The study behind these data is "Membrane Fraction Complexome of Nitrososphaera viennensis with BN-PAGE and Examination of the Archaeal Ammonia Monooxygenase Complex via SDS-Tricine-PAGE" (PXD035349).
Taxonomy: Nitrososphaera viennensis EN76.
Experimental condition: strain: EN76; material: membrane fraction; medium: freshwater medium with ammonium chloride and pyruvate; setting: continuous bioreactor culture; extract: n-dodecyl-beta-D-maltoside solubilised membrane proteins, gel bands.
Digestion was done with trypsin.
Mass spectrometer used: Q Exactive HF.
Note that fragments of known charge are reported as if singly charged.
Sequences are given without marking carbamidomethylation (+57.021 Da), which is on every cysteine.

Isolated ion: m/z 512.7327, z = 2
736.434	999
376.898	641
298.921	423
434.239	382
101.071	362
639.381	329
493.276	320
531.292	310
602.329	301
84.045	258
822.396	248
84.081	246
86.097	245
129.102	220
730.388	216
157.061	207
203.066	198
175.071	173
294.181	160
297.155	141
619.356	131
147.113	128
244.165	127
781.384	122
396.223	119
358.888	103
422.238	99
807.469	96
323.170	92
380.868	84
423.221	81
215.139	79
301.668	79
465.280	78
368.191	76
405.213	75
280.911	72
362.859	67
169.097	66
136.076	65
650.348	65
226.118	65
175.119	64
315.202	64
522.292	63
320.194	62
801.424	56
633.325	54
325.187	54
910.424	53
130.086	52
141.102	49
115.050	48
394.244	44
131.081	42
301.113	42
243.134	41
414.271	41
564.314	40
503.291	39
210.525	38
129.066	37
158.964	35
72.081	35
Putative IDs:
  SDGDQVEFK - strong, 90%
Share of listed intensity explained: 26% | Bond coverage: 6 of 8 | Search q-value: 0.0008 | Protein match: Uncharacterized protein (NVIE_016740, A0A060HS03) | Location: 565-573 | Residues whose order the peaks leave open: S1-D2, G3-D4
Ion assignments:
* 147.113 = y1
* 294.181 = y2
* 423.221 = y3
* 522.292 = y4
* 650.348 = y5
* 822.396 = y7
* 203.066 = b2
* 129.102 = y1-H2O
* 130.086 = y1-NH3
* 405.213 = y3-H2O
* 633.325 = y5-NH3
* 175.071 = a2
* 72.081 = imm(V)
* 84.045 = imm(E-H2O)
* 84.081 = imm(K-NH3)
* 101.071 = imm(Q)